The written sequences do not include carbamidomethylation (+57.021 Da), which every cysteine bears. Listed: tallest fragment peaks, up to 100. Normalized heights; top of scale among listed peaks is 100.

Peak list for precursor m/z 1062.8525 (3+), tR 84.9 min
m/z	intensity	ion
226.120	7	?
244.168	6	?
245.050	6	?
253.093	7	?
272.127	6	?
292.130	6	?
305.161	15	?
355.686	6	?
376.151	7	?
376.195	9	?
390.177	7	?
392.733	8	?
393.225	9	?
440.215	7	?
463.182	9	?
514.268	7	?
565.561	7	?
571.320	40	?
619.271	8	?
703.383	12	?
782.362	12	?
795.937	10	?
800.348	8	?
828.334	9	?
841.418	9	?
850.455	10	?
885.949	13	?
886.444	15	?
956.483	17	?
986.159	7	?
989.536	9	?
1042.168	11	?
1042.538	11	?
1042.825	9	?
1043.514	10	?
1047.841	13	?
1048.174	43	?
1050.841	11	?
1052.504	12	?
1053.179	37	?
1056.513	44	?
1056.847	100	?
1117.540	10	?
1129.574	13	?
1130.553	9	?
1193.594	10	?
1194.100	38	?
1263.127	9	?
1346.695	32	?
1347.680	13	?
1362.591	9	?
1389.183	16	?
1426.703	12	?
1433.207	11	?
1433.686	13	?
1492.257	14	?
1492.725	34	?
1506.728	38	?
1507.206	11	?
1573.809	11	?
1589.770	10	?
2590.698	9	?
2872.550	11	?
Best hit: unknown
Measured neutral mass: 3185.536 Da

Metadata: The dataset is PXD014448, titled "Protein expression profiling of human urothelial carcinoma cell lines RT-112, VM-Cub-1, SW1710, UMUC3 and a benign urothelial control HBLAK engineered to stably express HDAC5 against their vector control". Sample source (organism): Homo sapiens. Cells lysed in urea/thiourea/CHAPS buffer, proteins stacked in acrylamide gel, in-gel trypsin digestion; label-free LC-MS on Ultimate 3000 RSLC with 2 h gradient and Q Exactive Plus, data-dependent top10; MaxQuant LFQ. Recorded for this sample: strain: VM-CUB-1; material: cultured cells; genotype: empty vector control; health: urothelial carcinoma; medium: DMEM GlutaMAX with 10% fetal calf serum. Enzyme: trypsin. Peptide fragmentation: HCD.